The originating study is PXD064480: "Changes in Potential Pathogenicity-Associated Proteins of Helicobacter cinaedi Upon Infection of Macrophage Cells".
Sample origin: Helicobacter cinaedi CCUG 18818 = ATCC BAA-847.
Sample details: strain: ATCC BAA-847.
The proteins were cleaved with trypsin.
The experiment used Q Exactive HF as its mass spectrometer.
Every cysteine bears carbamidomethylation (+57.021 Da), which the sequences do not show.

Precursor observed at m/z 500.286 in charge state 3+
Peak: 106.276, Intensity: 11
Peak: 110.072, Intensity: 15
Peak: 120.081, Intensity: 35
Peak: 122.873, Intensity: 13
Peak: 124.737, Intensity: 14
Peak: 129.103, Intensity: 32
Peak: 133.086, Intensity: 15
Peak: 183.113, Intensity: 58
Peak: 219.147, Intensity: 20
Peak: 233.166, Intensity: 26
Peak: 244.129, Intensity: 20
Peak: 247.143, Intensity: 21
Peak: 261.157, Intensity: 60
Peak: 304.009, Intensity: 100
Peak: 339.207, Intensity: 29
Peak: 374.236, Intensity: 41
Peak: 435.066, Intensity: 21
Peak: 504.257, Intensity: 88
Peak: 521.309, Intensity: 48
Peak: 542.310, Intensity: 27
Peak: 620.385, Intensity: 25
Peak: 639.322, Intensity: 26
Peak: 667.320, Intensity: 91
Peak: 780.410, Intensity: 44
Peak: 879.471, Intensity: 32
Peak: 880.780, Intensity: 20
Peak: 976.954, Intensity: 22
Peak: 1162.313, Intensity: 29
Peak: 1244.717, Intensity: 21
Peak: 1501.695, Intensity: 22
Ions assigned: 261.16 [y2], 374.24 [y3], 521.31 [y4], 620.39 [y5], 504.26 [b5], 667.32 [b6], 780.41 [b7], 879.47 [b8], 129.10 [y1-H2O], 244.13 [y2-NH3], 183.11 [a2], 639.32 [a6], 247.14 [internal VF], 110.07 [H immonium], 120.08 [F immonium]
Peptide call: [-17.0265]-QVGVHYIVVFLNK
Certainty: secure
Chemical formula: C73H111N17O17
Explained intensity: 62%
Backbone bonds with an ion: 7 of 12
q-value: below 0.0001
From protein: Elongation factor Tu (tuf, A0AAI8QHM7)
Position in protein: 125-137